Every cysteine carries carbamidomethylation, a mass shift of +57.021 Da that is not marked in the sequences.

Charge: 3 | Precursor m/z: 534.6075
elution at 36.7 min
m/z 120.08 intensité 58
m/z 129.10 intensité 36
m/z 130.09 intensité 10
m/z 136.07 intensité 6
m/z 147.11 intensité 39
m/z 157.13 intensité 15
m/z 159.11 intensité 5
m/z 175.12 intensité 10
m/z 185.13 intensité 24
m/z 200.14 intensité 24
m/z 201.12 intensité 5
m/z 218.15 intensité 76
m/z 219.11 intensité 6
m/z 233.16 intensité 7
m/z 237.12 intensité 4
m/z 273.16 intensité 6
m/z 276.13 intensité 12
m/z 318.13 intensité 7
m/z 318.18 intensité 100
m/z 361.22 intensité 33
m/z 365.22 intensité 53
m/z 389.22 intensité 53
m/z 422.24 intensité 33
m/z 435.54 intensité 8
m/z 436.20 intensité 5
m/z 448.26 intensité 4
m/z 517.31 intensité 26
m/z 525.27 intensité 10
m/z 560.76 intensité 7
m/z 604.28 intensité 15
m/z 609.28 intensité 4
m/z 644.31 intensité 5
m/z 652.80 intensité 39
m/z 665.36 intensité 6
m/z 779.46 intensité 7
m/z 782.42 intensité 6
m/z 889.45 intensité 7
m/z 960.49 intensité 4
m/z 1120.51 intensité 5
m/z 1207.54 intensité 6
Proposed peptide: IALPSCASHDVYLR
P(correct): 0.99
Not ruled out: -
Modified residues: only the fixed ones | Calculated mass: 1600.8032 Da | Cleavages seen: 6 of 13 | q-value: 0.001 | Protein: CED-5 (ced-5, G5EEN3) | Location: 487-500 | Order taken from the database: I1-A2, C6-A7, S8-L13
Peak labels:
m/z 120.08 intensité 58 "none"
m/z 129.10 intensité 36 "none"
m/z 130.09 intensité 10 "none"
m/z 136.07 intensité 6 "immonium Y"
m/z 147.11 intensité 39 "none"
m/z 157.13 intensité 15 "a2"
m/z 159.11 intensité 5 "none"
m/z 175.12 intensité 10 "y1"
m/z 185.13 intensité 24 "b2"
m/z 200.14 intensité 24 "none"
m/z 201.12 intensité 5 "none"
m/z 218.15 intensité 76 "none"
m/z 219.11 intensité 6 "none"
m/z 233.16 intensité 7 "none"
m/z 237.12 intensité 4 "none"
m/z 273.16 intensité 6 "none"
m/z 276.13 intensité 12 "none"
m/z 318.13 intensité 7 "none"
m/z 318.18 intensité 100 "none"
m/z 361.22 intensité 33 "none"
m/z 365.22 intensité 53 "none"
m/z 389.22 intensité 53 "none"
m/z 422.24 intensité 33 "none"
m/z 435.54 intensité 8 "y11³⁺"
m/z 436.20 intensité 5 "none"
m/z 448.26 intensité 4 "none"
m/z 517.31 intensité 26 "none"
m/z 525.27 intensité 10 "none"
m/z 560.76 intensité 7 "y9²⁺"
m/z 604.28 intensité 15 "y10²⁺"
m/z 609.28 intensité 4 "none"
m/z 644.31 intensité 5 "none"
m/z 652.80 intensité 39 "y11²⁺"
m/z 665.36 intensité 6 "none"
m/z 779.46 intensité 7 "none"
m/z 782.42 intensité 6 "none"
m/z 889.45 intensité 7 "y7"
m/z 960.49 intensité 4 "none"
m/z 1120.51 intensité 5 "y9"
m/z 1207.54 intensité 6 "y10"

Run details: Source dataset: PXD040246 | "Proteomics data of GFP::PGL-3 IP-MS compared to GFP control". Sample: Caenorhabditis elegans. Immunoprecipitation-mass spectrometry was used to identify protein components of PGL granules in heat-stressed Caenorhabditis elegans embryos. GFP::PGL-3 was pulled down with GFP-Trap beads from extracts of embryos grown at 26 °C and compared with a GFP-only control pull-down. Sample details: material: embryos; treatment: heat stress (26 °C); extract: GFP-Trap immunoprecipitation. Protein digestion was performed with trypsin. Acquisition details: instrument Orbitrap Exploris 480, fragmentation HCD.